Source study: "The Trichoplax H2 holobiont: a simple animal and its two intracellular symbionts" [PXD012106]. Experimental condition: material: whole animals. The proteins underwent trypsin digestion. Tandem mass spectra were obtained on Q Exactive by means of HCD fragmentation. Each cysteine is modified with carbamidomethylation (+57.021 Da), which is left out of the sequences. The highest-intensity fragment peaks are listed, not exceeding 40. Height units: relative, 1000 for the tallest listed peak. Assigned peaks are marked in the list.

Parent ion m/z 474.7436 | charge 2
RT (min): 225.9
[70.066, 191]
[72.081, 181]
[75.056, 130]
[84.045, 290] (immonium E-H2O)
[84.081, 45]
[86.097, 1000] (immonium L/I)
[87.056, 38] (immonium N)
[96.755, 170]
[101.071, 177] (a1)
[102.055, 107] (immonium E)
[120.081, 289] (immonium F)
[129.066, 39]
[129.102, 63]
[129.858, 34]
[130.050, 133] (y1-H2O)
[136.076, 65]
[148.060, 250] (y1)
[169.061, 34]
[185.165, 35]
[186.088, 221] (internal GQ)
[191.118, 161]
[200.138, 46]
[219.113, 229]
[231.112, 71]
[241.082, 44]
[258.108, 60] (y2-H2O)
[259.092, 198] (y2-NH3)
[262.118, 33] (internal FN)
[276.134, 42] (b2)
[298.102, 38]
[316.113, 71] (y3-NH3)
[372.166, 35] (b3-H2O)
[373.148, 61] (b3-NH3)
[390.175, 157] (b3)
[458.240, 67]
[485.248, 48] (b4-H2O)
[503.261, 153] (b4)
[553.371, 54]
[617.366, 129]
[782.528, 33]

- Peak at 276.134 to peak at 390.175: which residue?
  They sit 114.041 apart, and that matches asparagine (N) (residue mass 114.043).

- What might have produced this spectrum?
  QFNILGQE
Assignment confidence: high, 98%

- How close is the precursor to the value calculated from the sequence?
  Computed m/z 474.7429, giving +1.5 ppm error.

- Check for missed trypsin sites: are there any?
  No.

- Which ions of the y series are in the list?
  y1.

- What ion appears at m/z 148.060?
  The annotation at m/z 148.060 is y1, which stands for the last residue (E), charge 1+.